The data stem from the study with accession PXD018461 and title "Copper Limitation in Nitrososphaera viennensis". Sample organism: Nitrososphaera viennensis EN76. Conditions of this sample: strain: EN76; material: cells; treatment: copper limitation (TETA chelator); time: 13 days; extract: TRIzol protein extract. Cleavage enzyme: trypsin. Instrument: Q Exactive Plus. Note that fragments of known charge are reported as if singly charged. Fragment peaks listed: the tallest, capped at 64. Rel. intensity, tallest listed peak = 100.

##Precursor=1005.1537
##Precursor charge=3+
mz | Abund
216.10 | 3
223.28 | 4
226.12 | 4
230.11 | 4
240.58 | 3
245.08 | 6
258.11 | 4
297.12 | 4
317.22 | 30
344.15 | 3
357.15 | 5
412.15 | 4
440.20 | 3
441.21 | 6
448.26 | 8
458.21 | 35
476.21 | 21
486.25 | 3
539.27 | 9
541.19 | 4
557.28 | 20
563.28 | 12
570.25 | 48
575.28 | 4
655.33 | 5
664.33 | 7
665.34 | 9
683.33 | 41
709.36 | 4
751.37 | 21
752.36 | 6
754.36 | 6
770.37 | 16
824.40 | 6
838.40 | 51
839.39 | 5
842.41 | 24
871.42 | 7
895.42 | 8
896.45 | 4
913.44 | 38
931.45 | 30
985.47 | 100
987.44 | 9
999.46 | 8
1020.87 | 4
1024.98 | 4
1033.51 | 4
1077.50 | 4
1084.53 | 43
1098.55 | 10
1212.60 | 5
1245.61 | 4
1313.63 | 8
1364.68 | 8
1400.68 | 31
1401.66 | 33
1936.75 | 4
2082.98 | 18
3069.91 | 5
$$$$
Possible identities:
1. TSWTVGDLAPGASQEISTQVFSSTDMIGK (prob. 0.99)
Precursor error: +0.2 ppm; Matched intensity: 71%; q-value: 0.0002; From protein: CARDB domain-containing protein (NVIE_028570, A0A060HUM0); Residues: 349-377; Protein's organism: Nitrososphaera viennensis; Neutral mass: 3012.439 Da; Order not shown by the fragments: T1-T4, G6-L8, P10-I16, I27-K29
What each peak is: internal SQ 216.10; internal APG 226.12; internal TQ 230.11; internal QE 258.11; y3 317.22; b3-H2O 357.15; internal PGASQ 441.21; y4 448.26; b4-H2O 458.21; b4 476.21; b5-H2O 557.28; y5 563.28; internal PGASQE 570.25; b5 575.28; y6 664.33; y7 751.37; y8 838.40; b8-H2O 842.41; b9-H2O 913.44; b9 931.45; y9 985.47; parent-NH3+++ 999.46; y20-NH3++ 1033.51; y21++ 1077.50; y10 1084.53; y11 1212.60; y12 1313.63; y13 1400.68; y20 2082.98